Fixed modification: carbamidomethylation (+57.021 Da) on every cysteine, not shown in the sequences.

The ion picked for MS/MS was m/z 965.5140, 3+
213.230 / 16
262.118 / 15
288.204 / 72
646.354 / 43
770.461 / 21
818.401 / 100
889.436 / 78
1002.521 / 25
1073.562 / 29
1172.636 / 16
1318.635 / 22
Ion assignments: 288.204 is y2 | 646.354 is y6 | 818.401 is y8 | 889.436 is y9 | 1002.521 is y10 | 1073.562 is y11 | 1172.636 is y12 | 770.461 is b8
Peptide matches:
  VTVAVGSRPGADALLDEAVALAGDSGVDLR 0.90
PTMs: none
Calculated mass: 2893.5145 Da
Mass error: +2.0 ppm
Bonds covered: 8 of 29
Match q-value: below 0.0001
Protein match: Universal stress protein (NMQ05_14305, A0ACD4B3Q7)
Protein positions: 154-183

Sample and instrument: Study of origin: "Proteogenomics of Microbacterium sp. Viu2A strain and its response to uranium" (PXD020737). Sample species: Microbacterium sp. Enzymatic digestion was performed using trypsin. MS used: Q Exactive HF.